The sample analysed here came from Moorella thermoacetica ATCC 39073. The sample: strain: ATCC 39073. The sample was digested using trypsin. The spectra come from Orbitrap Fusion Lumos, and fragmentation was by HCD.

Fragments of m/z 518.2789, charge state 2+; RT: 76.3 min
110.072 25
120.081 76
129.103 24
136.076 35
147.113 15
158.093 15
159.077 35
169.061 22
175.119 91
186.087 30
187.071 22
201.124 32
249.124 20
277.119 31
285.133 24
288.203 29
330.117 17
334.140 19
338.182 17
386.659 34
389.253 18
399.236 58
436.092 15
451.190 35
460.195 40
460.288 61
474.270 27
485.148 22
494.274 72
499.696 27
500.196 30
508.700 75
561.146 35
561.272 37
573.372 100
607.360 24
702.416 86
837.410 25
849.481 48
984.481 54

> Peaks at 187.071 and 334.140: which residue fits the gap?
The residue mass of phenylalanine (F) is 147.068, which matches the gap of 147.069.

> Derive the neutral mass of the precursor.
Computed: 1034.543 Da. Method: (m/z − 1.00728) × 2.

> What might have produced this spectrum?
{"DAFELALTR": "99%"}

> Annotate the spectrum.
120.081 [immonium F]; 158.093 [y1-NH3]; 159.077 [a2]; 169.061 [b2-H2O]; 175.119 [y1]; 187.071 [b2]; 334.140 [b3]; 389.253 [y3]; 460.288 [y4]; 573.372 [y5]; 702.416 [y6]; 849.481 [y7]
Probable co-eluting peptide: GQVFHFDDLGVYR, charge 3, m/z 518.26; its peaks: 186.087 [b2]; 338.182 [y2]; 494.274 [y4]; 607.360 [y5]; 837.410 [y7]; 984.481 [y8]